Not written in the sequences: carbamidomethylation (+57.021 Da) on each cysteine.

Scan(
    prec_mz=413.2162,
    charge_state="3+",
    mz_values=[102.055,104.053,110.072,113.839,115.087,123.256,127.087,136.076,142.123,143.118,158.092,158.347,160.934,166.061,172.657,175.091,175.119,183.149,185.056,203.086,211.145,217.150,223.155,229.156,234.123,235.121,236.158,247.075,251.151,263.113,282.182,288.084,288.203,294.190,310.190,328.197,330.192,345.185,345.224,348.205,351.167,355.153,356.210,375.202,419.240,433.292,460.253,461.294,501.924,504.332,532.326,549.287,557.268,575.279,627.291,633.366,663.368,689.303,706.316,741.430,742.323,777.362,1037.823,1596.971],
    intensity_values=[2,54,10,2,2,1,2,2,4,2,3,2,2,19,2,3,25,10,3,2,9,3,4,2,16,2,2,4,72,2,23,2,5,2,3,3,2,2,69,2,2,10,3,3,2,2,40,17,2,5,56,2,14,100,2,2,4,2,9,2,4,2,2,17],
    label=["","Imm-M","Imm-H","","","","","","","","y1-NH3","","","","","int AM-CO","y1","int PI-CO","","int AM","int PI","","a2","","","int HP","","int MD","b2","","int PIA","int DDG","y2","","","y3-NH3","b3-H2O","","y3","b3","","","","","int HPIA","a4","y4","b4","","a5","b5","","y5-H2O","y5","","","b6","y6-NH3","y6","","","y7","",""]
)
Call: IHPIAMDDGLR
Conf.: 99%
PTMs: none; Chemical formula: C53H88N16O16S; Calculated mass: 1236.6285 Da; Precursor mass error: -1.4 ppm; Bond coverage: 9 of 10; Neutral mass: 1236.627 Da; Peptide ends: one end was not made by the enzyme; Stretches of unproven order: I1-H2

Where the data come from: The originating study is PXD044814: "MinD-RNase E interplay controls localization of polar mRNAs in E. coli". The sample material stems from Escherichia coli. Sample details: strain: chi1488 (minicell-producing); material: minicells (cell poles); extract: anti-GFP pull-down of MS2-GFP-bound RNA, on-bead tryptic digest. Digestion of the proteins employed trypsin. The peptides were measured on Q Exactive Plus. The peak lists were processed by MaxQuant, which moves fragments of known charge to their 1+ m/z.